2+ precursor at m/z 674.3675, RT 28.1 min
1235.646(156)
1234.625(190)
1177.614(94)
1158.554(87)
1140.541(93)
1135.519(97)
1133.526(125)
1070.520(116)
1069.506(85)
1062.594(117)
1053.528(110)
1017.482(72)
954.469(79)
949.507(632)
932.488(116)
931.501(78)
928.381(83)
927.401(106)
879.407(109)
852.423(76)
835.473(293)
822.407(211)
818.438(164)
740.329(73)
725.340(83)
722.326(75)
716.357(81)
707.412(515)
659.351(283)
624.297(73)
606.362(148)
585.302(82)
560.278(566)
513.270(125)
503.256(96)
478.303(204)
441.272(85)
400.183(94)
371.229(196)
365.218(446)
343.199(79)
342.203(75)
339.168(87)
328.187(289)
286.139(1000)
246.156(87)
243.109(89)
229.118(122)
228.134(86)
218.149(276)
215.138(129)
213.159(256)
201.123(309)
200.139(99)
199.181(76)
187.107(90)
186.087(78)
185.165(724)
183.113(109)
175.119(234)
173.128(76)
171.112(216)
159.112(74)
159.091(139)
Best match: LGDLNQTQIFAK
Posterior probability: 0.99
Formula: C60H98N16O19; Calculated monoisotopic mass: 1346.7194 Da; Explained intensity: 51%; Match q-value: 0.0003; Order taken from the database: A11-K12
Ions assigned: 286.139 b3, 949.507 y8, 707.412 y6, 365.218 y3, 201.123 y2-NH3, 835.473 y7, 218.149 y2, 171.112 b2, 478.303 y4, 1234.625 y11, 818.438 y7-NH3, 606.362 y5, 513.270 b5, 229.118 internal DL, 1062.594 y9, 932.488 y8-NH3, 200.139 y2-H2O, 400.183 internal GDLN, 1177.614 y10, 243.109 internal NQ, 228.134 internal LN, 725.340 b7-NH3, 343.199 internal TQI, 931.501 y8-H2O, 852.423 b8-H2O, 624.297 b6-NH3

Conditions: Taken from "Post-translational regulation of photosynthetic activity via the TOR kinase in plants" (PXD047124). Sample origin: Nicotiana benthamiana. Recorded for this sample: material: leaf; treatment: biotin labelling; time: 30 min; extract: streptavidin enrichment of biotinylated proteins. The digest was prepared with trypsin. The instrument in this experiment was Q Exactive; ions were fragmented by HCD.